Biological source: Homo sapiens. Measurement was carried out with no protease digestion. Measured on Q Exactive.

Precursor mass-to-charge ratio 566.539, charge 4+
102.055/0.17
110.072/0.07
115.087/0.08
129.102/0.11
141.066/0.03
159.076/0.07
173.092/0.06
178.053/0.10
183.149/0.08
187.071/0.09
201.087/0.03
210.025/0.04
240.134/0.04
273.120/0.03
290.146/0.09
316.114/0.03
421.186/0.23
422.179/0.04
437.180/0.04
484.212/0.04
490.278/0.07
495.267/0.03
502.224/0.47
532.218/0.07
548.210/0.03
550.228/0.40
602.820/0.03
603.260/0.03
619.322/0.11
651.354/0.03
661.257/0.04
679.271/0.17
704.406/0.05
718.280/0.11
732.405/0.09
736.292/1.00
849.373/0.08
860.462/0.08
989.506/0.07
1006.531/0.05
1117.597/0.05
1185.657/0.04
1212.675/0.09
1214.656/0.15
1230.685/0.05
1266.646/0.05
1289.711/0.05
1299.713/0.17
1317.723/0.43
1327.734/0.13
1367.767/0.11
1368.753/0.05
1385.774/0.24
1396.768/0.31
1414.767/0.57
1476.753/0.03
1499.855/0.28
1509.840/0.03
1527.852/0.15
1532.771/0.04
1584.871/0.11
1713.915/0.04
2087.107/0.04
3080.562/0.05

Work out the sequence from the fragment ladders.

The precursor at m/z 566.539, charge 4+, has a neutral mass of 2262.127 Da.

From the C-terminus, the y series, with water plus one proton (19.018) as its origin:
y2 290.146: +271.128 = possibly D + R (order not shown)
y3 421.186: +131.040 = M
y4 550.228: +129.042 = E
y5 679.271: +129.043 = E
y6 736.292: +57.021 = G
y7 849.373: +113.081 = L/I
Gap from the last y ion to MH+: 1413.76 = residues left unassigned

The b series goes from the N-terminus, and its starting value is a proton (1.007):
b ion 240.134: +239.127 = residues left unassigned
b ion 490.278: +250.144 = possibly H + L/I (order not shown)
b ion 619.322: +129.044 = E
b ion 732.405: +113.083 = L/I
b ion 860.462: +128.057 = Q
b ion 989.506: +129.044 = E
b ion 1117.597: +128.091 = K
b ion 1230.685: +113.088 = L/I
b ion 1317.723: +87.038 = S
b ion 1414.767: +97.044 = P
b ion 1527.852: +113.085 = L/I
b ion 1584.871: +57.019 = G
b ion 1713.915: +129.044 = E

So far the sequence reads [239.127][250.144]ELQEKLSPLGEEM[271.128], with masses in place of the unread parts. Each L may be isoleucine.

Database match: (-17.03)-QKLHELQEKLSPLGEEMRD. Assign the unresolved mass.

Gap 239.127 -> (-17.03)-QK (239.127)
Gap 250.144 -> LH (250.143)
Gap 271.128 -> RD (271.128)
The whole peptide comes to 2262.131 Da, against 2262.127 measured.

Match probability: 0.99
Assigned peaks:
mz,ion
102.055,Imm-E
110.072,Imm-H
159.076,int. GE-CO
187.071,int. GE
240.134,b2
273.120,y2-NH3
290.146,y2
316.114,int. GEE
421.186,y3
490.278,b4
532.218,y4-H2O
550.228,y4
619.322,b5
661.257,y5-H2O
679.271,y5
704.406,a6
718.280,y6-H2O
732.405,b6
736.292,y6
849.373,y7
860.462,b7
989.506,b8
1117.597,b9
1212.675,b10-H2O
1230.685,b10
1299.713,b11-H2O
1317.723,b11
1396.768,b12-H2O
1414.767,b12
1499.855,a13
1509.840,b13-H2O
1527.852,b13
1584.871,b14
1713.915,b15